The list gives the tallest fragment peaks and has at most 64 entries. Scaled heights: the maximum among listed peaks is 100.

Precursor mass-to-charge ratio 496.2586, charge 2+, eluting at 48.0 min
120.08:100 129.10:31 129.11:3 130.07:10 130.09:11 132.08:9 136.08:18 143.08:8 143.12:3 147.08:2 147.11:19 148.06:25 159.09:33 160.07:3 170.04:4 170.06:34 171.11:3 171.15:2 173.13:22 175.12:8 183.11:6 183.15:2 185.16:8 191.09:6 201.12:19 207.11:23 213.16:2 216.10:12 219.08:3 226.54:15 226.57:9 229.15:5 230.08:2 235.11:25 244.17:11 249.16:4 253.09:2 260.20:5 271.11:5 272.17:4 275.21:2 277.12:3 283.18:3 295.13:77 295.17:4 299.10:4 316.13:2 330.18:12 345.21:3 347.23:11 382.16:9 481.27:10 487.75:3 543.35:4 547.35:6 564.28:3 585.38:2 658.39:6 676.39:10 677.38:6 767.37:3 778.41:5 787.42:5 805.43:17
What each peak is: 147.11: y1 +K; 260.20: y2 +L; 347.23: y3 +S; 547.35: y5 +TV; 676.39: y6 +E; 805.43: y7 +E; 316.13: b2 +WE; 129.10: y1-H2O; 130.09: y1-NH3; 658.39: y6-H2O; 330.18: y6-NH3++; 787.42: y7-H2O; 487.75: p-NH3++; 159.09: immonium W
Peptide call: WEETVSLK
How sure: near certain
Mass error: +0.4 ppm | Intensity explained: 24% | Bond coverage: 6 of 7 | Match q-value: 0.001 | Stretches of unproven order: T4-V5

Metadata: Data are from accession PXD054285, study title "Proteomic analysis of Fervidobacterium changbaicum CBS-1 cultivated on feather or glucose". The origin of the sample is Fervidobacterium changbaicum. Conditions of this sample: strain: CBS-1; genome: CP026721. Digest: trypsin. Tandem mass spectra were obtained on Orbitrap Exploris 480.